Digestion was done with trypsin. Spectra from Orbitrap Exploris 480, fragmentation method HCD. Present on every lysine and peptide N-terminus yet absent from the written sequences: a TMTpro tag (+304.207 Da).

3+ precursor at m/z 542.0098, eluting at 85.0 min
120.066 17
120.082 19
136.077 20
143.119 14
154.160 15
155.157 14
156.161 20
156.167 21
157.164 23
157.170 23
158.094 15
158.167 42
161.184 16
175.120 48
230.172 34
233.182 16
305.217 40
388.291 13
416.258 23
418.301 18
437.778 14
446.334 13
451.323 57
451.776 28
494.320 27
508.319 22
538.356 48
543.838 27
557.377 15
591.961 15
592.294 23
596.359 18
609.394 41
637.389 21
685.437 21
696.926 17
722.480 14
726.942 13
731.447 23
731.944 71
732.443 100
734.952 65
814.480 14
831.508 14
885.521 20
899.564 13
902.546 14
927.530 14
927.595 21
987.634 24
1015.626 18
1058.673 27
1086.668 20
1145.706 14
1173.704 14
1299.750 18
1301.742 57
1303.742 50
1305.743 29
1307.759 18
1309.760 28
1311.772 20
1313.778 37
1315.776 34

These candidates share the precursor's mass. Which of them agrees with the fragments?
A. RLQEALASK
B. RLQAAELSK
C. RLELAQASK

Choice A (RLQEALASK).

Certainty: firm
Peak annotations:
ion	m/z
y1 +K	451.323
y2 +S	538.356
y3 +A	609.394
y4 +L	722.480
b4	831.508
b4++	416.258
b5 +A	902.546
b5++	451.776
b6 +L	1015.626
b6++	508.319
b7 +A	1086.668
b7++	543.838
b8 +S	1173.704
b2-NH3	557.377
b3-NH3	685.437
b4-NH3	814.480
b5-NH3	885.521
a6	987.634
a7	1058.673
a8	1145.706
intact tag	305.217